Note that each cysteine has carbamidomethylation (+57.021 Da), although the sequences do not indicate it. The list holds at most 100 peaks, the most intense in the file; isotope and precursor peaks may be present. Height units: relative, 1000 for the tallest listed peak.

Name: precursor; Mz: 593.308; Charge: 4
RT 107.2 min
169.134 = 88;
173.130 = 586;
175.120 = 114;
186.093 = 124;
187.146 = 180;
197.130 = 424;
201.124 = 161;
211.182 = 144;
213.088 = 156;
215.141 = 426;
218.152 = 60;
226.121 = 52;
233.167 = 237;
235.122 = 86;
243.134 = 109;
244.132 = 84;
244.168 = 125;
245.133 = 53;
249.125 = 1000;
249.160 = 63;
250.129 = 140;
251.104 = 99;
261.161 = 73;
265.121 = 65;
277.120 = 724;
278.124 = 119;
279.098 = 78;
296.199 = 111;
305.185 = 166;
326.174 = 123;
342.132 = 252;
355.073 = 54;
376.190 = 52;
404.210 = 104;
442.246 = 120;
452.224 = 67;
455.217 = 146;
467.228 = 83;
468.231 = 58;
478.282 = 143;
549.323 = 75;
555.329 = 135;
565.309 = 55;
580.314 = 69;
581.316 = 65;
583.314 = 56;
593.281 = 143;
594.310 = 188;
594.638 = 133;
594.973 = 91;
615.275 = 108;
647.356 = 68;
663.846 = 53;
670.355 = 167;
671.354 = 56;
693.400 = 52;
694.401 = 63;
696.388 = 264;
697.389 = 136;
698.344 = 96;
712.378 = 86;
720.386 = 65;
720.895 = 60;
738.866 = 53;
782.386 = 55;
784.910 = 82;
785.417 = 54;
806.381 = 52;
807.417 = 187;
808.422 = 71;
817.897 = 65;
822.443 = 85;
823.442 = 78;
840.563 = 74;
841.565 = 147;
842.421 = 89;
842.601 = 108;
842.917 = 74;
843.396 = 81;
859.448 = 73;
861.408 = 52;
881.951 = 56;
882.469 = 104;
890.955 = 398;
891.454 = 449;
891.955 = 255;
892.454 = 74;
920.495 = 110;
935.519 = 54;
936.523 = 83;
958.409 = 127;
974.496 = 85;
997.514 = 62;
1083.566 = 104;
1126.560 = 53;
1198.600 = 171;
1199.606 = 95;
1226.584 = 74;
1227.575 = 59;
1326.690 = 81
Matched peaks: y2 +AK at 218.152 | y3 +S at 305.185 | y4 +H at 442.246 | y5 +I at 555.329 | y6 +D at 670.355 | y7 +H at 807.417 | y7(2+) at 404.210 | y8 +L at 920.495 | y9 +Y at 1083.566 | y10 +D at 1198.600 | y11 +K at 1326.690 | y11(2+) at 663.846 | y12(2+) +L at 720.386 | y13(2+) +E at 784.910 | y14(2+) +D at 842.421 | y15(2+) +P at 890.955 | b2 +FE at 277.120 | y2-NH3 at 201.124 | y15-H2O(2+) at 881.951 | a2 at 249.125 | int(PDE) at 342.132 | int(PDEL) at 455.217 | int(PDELK) at 583.314 | int(PDELKD) at 698.344 | a2 iso1 at 250.129 | b2 iso1 at 278.124 | y6 iso1 at 671.354 | y13(2+) iso1 at 785.417 | y7 iso1 at 808.422 | y14(2+) iso1 at 842.917 | y15(2+) iso1 at 891.454 | y15(2+) iso2 at 891.955 | y15(2+) iso3 at 892.454 | y10 iso1 at 1199.606
Likeliest peptide: FEITVPDELKDYLHDIHSAK (99%)
Chemical formula: C108H164N26O34; Cleavages seen: 15 of 19; Observed mass: 2369.203 Da; Order not fixed by the main ion series: F1-E2, I3-V5, A19-K20

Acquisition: Taxonomy: Bombyx mori. The sample: material: whole animal; time: egg, freshly laid (white); stage: egg. Proteolysis: trypsin. Setup: Orbitrap Exploris 480, HCD.